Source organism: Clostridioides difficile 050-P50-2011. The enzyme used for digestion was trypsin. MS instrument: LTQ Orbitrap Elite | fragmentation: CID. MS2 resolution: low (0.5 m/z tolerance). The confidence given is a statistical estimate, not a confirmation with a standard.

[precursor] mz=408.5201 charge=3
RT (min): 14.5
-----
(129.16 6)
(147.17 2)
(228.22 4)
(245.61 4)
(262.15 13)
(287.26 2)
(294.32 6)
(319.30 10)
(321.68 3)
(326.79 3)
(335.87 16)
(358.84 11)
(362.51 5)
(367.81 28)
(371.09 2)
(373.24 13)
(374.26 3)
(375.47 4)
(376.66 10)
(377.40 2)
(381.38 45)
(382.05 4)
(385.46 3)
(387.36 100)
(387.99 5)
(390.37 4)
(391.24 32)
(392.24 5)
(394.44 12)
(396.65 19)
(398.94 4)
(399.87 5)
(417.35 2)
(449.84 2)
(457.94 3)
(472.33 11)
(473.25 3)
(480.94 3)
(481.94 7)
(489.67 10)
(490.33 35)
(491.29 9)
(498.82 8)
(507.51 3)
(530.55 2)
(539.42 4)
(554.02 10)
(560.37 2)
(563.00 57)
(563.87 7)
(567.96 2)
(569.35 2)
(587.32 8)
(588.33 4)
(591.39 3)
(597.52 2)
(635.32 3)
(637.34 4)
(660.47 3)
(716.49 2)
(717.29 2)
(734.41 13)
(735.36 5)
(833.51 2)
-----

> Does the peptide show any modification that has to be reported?
Yes. To be listed: oxidation on M6.

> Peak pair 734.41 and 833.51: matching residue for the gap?
gap=99.10; residue=valine (V); residue mass=99.07

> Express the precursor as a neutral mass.
Result 1222.538 Da; calc: (m/z − 1.00728) × 3.

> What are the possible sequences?
1) VKEDDM[+15.9949]VEDK (99%)

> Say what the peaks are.
mz,ion
129.16,y1-18
147.17,y1
228.22,b2
262.15,y2
294.32,b5(2+)
319.30,y5(2+)
358.84,b6-18(2+)
367.81,b6(2+) or y6-18(2+)
373.24,y3-18
376.66,y6(2+)
391.24,y3
392.24,y3+i
417.35,b7(2+)
472.33,b4
481.94,b8(2+)
490.33,y4
491.29,y4+i
498.82,y8(2+)
539.42,b9(2+)
554.02,y9-18(2+)
563.00,y9(2+)
569.35,b5-18
587.32,b5
588.33,b5+i
637.34,y5
734.41,b6
833.51,b7

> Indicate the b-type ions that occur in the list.
b2, b4, b5, b6, b7, b8 and b9.

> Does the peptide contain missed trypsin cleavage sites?
1 left uncut: after K2.

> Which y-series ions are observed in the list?
y1, y2, y3, y4, y5, y6, y8 and y9.

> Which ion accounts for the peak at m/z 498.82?
m/z 498.82: y8(2+), the last 8 residues (EDDMVEDK), charge 2+.